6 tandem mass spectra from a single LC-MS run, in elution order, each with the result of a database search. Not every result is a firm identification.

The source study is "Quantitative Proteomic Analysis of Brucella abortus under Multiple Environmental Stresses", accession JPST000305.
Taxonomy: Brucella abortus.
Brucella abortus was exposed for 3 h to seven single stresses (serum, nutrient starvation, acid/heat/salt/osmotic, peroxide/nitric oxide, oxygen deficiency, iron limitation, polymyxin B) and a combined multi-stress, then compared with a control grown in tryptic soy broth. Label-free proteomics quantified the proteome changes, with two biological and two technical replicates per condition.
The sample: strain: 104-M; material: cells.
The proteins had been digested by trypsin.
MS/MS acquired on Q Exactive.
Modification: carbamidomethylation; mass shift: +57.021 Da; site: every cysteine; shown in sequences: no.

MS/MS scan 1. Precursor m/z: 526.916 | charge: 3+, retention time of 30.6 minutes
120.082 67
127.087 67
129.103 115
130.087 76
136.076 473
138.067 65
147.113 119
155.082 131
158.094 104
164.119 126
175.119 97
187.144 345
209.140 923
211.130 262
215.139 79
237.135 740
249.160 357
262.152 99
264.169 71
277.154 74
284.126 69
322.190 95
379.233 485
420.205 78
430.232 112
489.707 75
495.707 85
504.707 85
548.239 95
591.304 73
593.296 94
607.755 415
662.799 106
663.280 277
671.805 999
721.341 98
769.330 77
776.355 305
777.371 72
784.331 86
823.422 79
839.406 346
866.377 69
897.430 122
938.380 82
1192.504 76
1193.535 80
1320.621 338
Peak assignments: no ion series assigned
Assignment: unidentified

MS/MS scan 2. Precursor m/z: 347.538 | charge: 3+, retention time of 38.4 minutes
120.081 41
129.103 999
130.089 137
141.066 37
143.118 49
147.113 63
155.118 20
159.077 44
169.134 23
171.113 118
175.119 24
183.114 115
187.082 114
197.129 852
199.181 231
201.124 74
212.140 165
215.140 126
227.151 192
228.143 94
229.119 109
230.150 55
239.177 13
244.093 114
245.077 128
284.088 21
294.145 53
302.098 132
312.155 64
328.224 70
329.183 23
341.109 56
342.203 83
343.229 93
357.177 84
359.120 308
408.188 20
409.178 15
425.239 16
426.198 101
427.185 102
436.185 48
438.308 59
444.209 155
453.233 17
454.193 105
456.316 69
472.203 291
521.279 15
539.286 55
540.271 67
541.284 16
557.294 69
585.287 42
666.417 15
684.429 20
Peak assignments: no ion series assigned
Assignment: no peptide assigned

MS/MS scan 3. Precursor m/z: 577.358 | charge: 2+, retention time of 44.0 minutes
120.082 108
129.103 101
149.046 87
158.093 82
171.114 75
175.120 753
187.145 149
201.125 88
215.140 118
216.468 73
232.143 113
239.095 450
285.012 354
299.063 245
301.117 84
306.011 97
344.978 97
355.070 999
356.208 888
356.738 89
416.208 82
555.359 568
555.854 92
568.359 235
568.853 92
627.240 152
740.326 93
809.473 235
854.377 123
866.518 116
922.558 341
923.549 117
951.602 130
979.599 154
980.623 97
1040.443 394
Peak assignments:
y1: 175.120
y5: 555.359
b2: 215.140
b8: 866.518
b9: 979.599
y1-NH3: 158.093
y7-NH3: 809.473
y8-NH3: 922.558
a2: 187.145
a9: 951.602
precursor-H2O++: 568.359
Assignment: LTLDRPGLLR
How sure: 75%

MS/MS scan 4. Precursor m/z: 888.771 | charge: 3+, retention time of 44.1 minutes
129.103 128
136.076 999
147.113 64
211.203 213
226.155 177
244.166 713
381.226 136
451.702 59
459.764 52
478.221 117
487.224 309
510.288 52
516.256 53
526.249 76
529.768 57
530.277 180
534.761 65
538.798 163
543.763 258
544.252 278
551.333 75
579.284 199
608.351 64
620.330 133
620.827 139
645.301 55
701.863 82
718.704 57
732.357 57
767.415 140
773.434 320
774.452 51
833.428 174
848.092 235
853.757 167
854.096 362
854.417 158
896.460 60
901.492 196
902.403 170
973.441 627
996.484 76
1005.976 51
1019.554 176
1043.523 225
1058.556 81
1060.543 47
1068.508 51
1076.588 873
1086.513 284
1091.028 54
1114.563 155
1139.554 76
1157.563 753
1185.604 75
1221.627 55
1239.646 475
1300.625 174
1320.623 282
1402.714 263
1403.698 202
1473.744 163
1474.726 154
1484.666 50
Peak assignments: no ion series assigned
Assignment: none found

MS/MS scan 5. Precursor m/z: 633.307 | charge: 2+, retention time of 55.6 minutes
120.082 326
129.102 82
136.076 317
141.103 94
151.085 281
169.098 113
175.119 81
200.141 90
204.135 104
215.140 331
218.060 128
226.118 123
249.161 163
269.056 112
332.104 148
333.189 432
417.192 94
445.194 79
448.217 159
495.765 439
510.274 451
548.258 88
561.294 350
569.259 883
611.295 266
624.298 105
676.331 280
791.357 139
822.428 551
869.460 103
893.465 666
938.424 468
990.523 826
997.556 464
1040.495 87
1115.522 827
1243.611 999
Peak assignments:
y1: 175.119
y3: 333.189
y4: 448.217
b3: 417.192
precursor-H2O++: 624.298
Assignment: [Acetyl]-MRSRTGSDASR
How sure: 65%

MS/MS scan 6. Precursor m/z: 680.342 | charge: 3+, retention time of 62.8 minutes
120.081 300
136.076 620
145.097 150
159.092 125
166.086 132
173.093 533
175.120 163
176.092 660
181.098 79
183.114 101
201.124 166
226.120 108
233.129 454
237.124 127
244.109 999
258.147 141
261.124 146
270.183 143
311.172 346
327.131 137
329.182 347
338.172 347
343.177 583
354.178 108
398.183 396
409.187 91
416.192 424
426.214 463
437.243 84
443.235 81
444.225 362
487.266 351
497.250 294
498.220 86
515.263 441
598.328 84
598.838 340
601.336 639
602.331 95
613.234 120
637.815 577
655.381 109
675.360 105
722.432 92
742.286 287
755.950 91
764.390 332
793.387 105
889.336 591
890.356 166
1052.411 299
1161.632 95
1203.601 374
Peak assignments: no ion series assigned
Assignment: no reliable match